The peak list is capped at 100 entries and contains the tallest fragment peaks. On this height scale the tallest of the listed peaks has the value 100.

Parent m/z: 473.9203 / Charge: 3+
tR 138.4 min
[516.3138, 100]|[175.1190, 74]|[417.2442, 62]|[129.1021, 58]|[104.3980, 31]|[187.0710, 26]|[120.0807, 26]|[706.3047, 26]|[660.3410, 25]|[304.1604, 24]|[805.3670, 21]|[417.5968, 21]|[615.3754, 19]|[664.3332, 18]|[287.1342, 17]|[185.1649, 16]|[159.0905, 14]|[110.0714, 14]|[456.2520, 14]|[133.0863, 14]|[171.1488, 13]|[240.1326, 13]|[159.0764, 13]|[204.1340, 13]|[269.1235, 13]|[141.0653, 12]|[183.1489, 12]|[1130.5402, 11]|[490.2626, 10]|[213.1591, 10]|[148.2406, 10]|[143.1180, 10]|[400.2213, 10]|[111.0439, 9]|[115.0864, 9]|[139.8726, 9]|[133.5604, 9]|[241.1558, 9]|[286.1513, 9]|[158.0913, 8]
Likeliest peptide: ADEKFDVVVLER
Est. probability: 0.99
Mods: none
Formula: C63H102N16O21
Calculated mass: 1418.7405 Da
Intensity explained: 57%
Cleavages seen: 7 of 11
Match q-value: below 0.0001
From protein: Elongation factor P (efp, Q7WLA9)
Taxon: Bordetella bronchiseptica
Assigned peaks:
imm. F 120.0807
y1-NH3 158.0913
a2 159.0764
y1 175.1190
int(VL-CO) 185.1649
b2 187.0710
int(VL) 213.1591
y2-H2O 286.1513
y2-NH3 287.1342
y2 304.1604
y3-NH3 400.2213
y3 417.2442
int(KFDV) 490.2626
y4 516.3138
y5 615.3754
b6 706.3047
b7 805.3670

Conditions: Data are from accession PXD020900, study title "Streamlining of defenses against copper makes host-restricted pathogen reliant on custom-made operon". Sample organism: Bordetella bronchiseptica. The proteins had been digested by trypsin. What were the spectra measured on? Q Exactive.